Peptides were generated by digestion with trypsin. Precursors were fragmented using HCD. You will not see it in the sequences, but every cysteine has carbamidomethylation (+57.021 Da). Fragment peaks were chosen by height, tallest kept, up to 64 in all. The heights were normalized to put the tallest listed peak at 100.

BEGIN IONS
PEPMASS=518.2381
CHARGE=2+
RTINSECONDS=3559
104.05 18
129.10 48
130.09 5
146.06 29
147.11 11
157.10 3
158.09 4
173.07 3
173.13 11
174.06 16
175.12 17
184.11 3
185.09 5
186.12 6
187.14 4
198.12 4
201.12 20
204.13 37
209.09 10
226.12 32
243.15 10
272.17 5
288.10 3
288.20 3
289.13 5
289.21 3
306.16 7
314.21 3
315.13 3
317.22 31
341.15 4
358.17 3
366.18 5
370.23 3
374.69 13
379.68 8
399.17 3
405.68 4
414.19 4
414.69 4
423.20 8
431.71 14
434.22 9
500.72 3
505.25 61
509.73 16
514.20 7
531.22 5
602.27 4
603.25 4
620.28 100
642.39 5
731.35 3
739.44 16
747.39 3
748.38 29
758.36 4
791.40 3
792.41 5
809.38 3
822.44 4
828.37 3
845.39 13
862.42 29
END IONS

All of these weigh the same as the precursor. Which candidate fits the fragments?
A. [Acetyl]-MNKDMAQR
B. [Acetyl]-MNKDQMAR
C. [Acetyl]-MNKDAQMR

[Acetyl]-MNKDAQMR, listed as C. Tally of matched b and y ions: 10 for A, 10 for B and 12 for C.

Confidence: 99%
Peak assignments:
mz,ion
104.05,immonium M
146.06,a1
158.09,y1-NH3
174.06,b1
175.12,y1
243.15,int. NK
288.10,b2
289.13,y2-NH3
306.16,y2
315.13,int. DAQ
358.17,int. NKD
366.18,y6-NH3++
374.69,y6++
399.17,b3-NH3
423.20,y7-NH3++
431.71,y7++
434.22,y3
505.25,y4
509.73,precursor-NH3++
514.20,b4-NH3
531.22,b4
603.25,y5-NH3
620.28,y5
731.35,y6-NH3
748.38,y6
845.39,y7-NH3
862.42,y7